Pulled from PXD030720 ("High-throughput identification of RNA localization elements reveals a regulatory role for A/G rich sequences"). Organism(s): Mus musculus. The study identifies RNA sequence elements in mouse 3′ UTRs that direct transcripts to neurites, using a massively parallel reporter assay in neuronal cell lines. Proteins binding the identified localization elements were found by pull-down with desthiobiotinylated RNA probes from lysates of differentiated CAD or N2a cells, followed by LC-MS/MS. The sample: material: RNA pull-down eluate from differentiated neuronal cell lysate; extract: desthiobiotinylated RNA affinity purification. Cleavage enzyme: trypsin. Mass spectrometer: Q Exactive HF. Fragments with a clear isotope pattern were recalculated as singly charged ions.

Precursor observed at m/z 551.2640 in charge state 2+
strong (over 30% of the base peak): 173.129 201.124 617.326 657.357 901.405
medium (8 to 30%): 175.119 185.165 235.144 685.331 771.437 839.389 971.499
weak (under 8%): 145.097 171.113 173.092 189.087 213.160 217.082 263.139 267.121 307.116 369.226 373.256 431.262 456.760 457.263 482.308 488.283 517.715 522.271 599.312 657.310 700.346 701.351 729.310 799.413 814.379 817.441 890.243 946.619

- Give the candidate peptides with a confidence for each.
    SLSEYNNFK (confidence 99%)

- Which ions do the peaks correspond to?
  - 173.129: a2
- 201.124: b2
- 522.271: y4
- 685.331: y5
- 814.379: y6
- 901.405: y7

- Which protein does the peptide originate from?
  DNA-directed RNA polymerase II subunit RPB1 (Polr2a, P08775), residues 759 to 767.